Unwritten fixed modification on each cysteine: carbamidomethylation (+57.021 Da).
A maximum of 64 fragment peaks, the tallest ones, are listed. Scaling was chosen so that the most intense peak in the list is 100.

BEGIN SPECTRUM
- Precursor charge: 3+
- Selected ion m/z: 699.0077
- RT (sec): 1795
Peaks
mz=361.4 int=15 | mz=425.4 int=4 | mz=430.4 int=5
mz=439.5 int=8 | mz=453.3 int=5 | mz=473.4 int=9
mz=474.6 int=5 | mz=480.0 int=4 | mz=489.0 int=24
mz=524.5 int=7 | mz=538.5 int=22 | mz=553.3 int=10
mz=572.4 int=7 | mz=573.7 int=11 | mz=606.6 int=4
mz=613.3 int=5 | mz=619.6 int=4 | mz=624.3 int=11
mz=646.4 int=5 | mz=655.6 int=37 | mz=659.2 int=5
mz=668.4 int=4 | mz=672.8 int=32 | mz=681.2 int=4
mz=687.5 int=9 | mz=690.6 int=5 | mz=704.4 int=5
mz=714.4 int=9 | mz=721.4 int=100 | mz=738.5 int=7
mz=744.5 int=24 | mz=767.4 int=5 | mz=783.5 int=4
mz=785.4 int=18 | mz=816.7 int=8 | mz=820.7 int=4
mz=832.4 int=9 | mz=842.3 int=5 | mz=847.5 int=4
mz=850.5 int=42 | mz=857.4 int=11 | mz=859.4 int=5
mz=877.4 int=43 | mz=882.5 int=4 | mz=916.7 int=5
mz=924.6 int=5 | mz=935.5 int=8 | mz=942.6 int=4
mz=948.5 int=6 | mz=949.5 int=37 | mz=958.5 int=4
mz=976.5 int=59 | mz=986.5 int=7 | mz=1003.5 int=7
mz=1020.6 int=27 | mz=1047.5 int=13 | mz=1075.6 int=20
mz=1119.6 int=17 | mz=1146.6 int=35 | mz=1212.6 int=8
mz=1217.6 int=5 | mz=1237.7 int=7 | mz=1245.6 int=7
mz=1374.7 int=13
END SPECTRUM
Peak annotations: 553.3 y5; 624.3 y6; 721.4 y7; 361.4 y7(2+); 850.5 y8; 949.5 y9; 1020.6 y10; 1119.6 y11; 613.3 b5; 714.4 b6; 877.4 b7; 439.5 b7(2+); 976.5 b8; 489.0 b8(2+); 1075.6 b9; 538.5 b9(2+); 1146.6 b10; 573.7 b10(2+); 1245.6 b11; 1374.7 b12; 704.4 y7-17; 832.4 y8-18; 1003.5 y10-17; 859.4 b7-18; 958.5 b8-18; 948.5 a8
Possible peptides:
* ERDPDTYVVAVEPAGSAYR: 0.99
Mods: none; Molecular formula: C91H139N25O32; Precursor mass error: -0.3 ppm; Bonds covered: 10 of 18; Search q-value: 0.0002; Order taken from the database: E1-D5, G15-R19

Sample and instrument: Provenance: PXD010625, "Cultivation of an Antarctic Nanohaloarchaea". Conditions of this sample: run type: fraction series; organism: Candidatus Nanohaloarchaeum antarcticus with Halorubrum lacusprofundi (enrichment co-culture); material: cells (whole cell protein extract); extract: SDS-PAGE gel slice, in-gel trypsin digest; fraction: gel slice below 52 kDa. The digesting enzyme was trypsin. The data come from Orbitrap Fusion Lumos. Expect fragment mass errors of up to 0.5 m/z.